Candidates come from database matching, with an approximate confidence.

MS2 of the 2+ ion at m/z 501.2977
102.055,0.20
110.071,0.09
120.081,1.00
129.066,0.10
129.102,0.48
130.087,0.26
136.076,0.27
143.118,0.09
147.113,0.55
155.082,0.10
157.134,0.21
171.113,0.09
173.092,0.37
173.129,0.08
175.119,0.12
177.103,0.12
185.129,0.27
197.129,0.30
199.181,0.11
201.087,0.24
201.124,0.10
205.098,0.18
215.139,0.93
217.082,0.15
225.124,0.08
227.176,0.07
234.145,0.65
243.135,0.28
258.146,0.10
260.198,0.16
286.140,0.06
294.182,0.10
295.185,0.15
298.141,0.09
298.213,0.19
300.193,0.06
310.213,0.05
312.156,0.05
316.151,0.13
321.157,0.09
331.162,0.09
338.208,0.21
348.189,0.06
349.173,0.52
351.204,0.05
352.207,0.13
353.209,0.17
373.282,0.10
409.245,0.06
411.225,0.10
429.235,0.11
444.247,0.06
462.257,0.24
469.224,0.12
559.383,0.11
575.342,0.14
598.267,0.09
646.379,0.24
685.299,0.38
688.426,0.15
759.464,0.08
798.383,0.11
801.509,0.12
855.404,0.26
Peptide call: AEIESVLLK
Posterior probability: 99%
Modified residues: none
Chemical formula: C45H80N10O15
Monoisotopic mass: 1000.5805 Da
Error: +0.4 ppm
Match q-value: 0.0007
Species: Fusobacterium nucleatum
Precursor neutral mass: 1000.581 Da
Explained peaks: 102.055: imm E | 129.102: y(1)-H2O | 130.087: y(1)-NH3 | 147.113: y(1) | 173.092: a(2) | 201.087: b(2) | 260.198: y(2) | 373.282: y(3) | 559.383: y(5) | 688.426: y(6) | 801.509: y(7)

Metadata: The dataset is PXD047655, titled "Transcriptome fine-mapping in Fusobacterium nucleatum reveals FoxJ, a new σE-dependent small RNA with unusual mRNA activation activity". The biological source of the sample is Fusobacterium nucleatum subsp. nucleatum ATCC 23726. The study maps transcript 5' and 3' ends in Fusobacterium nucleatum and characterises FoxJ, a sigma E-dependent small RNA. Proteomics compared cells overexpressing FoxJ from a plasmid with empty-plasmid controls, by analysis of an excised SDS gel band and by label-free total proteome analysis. Conditions of this sample: strain: ATCC 23726; material: cells; genome: NZ_CP028109.1. Proteins were cut into peptides with trypsin. Acquired on Orbitrap Fusion with HCD.